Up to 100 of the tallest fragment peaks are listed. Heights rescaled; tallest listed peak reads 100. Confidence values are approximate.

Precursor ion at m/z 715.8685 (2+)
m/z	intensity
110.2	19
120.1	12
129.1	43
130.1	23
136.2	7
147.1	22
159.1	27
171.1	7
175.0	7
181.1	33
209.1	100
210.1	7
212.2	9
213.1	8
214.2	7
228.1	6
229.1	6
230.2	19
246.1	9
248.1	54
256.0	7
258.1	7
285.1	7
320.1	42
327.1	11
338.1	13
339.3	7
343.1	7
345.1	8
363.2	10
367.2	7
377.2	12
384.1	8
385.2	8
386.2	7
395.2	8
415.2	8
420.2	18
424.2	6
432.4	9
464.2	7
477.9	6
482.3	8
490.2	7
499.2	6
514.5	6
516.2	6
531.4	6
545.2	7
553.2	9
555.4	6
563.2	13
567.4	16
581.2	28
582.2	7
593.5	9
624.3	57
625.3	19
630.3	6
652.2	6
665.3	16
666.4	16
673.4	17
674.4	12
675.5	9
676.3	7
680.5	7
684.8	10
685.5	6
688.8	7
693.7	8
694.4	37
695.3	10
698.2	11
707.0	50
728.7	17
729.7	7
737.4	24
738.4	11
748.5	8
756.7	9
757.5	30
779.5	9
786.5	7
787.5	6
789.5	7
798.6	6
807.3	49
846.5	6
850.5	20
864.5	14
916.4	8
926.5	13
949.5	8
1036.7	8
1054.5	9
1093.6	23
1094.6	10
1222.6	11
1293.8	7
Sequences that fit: {"HAEGSVLIGFGDTK": "99%"}
Modified residues: none
Calculated monoisotopic mass: 1429.7201 Da
Mass error: +1.6 ppm
Protein match: Ribonuclease PH (rph, A0A147I6G7)
Protein positions: 23-36
Assignments:
147.1	y1 +K
248.1	y2 +T
363.2	y3 +D
420.2	y4 +G
567.4	y5 +F
624.3	y6 +G
737.4	y7 +I
850.5	y8 +L
949.5	y9 +V
1093.6	y11 +GS
1222.6	y12 +E
1293.8	y13 +A
209.1	b2 +HA
338.1	b3 +E
395.2	b4 +G
482.3	b5 +S
581.2	b6 +V
694.4	b7 +L
807.3	b8 +I
864.5	b9 +G
129.1	y1-H2O
230.2	y2-H2O
345.1	y3-H2O
320.1	b3-H2O
377.2	b4-H2O
464.2	b5-H2O
563.2	b6-H2O
789.5	b8-H2O
846.5	b9-H2O
181.1	a2
367.2	a4
553.2	a6
707.0	p-H2O++
120.1	imm. F
582.2	b6 M+1
625.3	y6 M+1
695.3	b7 M+1
738.4	y7 M+1
1094.6	y11 M+1

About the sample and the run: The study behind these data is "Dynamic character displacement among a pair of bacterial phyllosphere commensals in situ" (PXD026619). The study's record names Rhizobium sp. Leaf68 and Sphingomonas sp. Leaf257. Digestion protease: trypsin. Fragmentation by HCD; spectra measured on Orbitrap Fusion. MS2 resolution: low (0.5 m/z tolerance).